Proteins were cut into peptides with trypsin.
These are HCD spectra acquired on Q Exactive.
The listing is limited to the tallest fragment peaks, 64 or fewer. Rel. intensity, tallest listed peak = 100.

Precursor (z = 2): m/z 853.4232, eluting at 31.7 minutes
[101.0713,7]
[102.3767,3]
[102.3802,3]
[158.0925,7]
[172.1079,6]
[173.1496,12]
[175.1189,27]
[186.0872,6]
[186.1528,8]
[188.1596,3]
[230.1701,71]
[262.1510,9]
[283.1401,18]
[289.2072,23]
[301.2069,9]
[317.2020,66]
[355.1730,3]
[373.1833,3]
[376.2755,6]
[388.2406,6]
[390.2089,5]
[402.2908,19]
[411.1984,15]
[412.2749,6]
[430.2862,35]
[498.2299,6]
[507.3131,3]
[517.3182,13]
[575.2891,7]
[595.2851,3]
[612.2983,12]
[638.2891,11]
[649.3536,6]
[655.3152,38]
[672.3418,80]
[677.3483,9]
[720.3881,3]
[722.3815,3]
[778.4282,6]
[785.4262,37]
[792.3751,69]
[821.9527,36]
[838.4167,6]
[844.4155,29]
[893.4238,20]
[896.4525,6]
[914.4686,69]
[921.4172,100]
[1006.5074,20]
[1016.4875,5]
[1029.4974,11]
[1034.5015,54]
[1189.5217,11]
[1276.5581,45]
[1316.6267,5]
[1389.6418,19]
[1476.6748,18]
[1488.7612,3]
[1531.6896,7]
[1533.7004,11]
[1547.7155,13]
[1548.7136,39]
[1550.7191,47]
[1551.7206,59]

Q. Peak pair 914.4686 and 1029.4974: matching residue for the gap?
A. The distance between the peaks is 115.0288, which fits the residue mass of aspartate (D), 115.0269.

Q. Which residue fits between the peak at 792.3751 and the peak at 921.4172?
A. The difference is 129.0421, which corresponds to glutamate (E), residue mass 129.0426.

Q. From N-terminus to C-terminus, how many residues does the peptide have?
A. The peptide has 13 residues.

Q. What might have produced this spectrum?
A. (+229.16)-SISC(+57.02)DEIPGQQSR (confidence 99%)

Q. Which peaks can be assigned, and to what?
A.
101.07  imm. Q
158.09  y1-NH3
175.12  y1
186.09  internal GQ
230.17  intact tag
262.15  y2
283.14  internal PGQ
289.21  a1
317.20  b1
373.18  y3-NH3
390.21  y3
402.29  a2
411.20  internal PGQQ
412.27  b2-H2O
430.29  b2
498.23  internal PGQQS
517.32  b3
575.29  y5
649.35  a4
655.32  y6-NH3
672.34  y6
677.35  b4
785.43  y7
792.38  b5
844.42  precursor-H2O++
893.42  a6
896.45  y8-H2O
914.47  y8
921.42  b6
1006.51  a7
1016.49  b7-H2O
1029.50  y9
1034.50  b7
1189.52  y10
1276.56  y11
1316.63  b10
1389.64  y12

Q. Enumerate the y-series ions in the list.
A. y1, y2, y3, y5, y6, y7, y8, y9, y10, y11 and y12.

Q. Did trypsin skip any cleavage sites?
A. Zero missed sites.

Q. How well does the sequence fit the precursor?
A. theoretical_mz=853.4225; error=+0.9 ppm.